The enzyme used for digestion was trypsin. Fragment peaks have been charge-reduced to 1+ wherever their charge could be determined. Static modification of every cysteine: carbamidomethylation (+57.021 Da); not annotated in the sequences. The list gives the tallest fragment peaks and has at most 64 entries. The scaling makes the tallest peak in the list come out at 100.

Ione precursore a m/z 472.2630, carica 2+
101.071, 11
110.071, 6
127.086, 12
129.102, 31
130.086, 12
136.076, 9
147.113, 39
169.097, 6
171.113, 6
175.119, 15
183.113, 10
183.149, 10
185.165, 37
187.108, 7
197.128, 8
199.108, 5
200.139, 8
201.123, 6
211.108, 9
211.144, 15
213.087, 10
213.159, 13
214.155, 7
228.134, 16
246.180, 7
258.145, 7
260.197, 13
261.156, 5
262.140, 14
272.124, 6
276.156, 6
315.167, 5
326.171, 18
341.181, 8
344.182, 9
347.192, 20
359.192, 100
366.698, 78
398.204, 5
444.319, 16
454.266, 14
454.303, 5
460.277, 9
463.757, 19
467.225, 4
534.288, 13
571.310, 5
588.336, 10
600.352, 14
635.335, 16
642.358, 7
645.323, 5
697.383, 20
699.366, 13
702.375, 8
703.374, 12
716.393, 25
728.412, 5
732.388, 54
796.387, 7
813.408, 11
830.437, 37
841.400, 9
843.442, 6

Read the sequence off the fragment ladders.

With a charge of 2+, the precursor at m/z 472.2630 amounts to 942.511 Da as a neutral molecule.

Starting from water plus a proton (19.018), the y series reads from the C-terminus:
y1 147.113: +128.095 = K
y2 276.156: +129.043 = E
y3 347.192: +71.036 = A
y4 460.277: +113.085 = L/I
y5 588.336: +128.059 = Q
y6 716.393: +128.057 = Q
y7 830.437: +114.044 = N
Mass difference, last y ion to MH+: 113.08 = L/I

Spectrum assigned to LNQQLAEK (calc. 942.513 Da). The mass differences alone cannot distinguish L from I.

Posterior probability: 99%
Annotation: 147.113 [y1], 830.437 [y7], 129.102 [y1-H2O], 716.393 [y6], 347.192 [y3], 228.134 [b2], 699.366 [y6-NH3], 130.086 [y1-NH3], 813.408 [y7-NH3], 101.071 [Q immonium], 588.336 [y5], 460.277 [y4], 211.108 [b2-NH3], 200.139 [a2], 258.145 [y2-H2O], 276.156 [y2], 571.310 [y5-NH3], 467.225 [b4-NH3]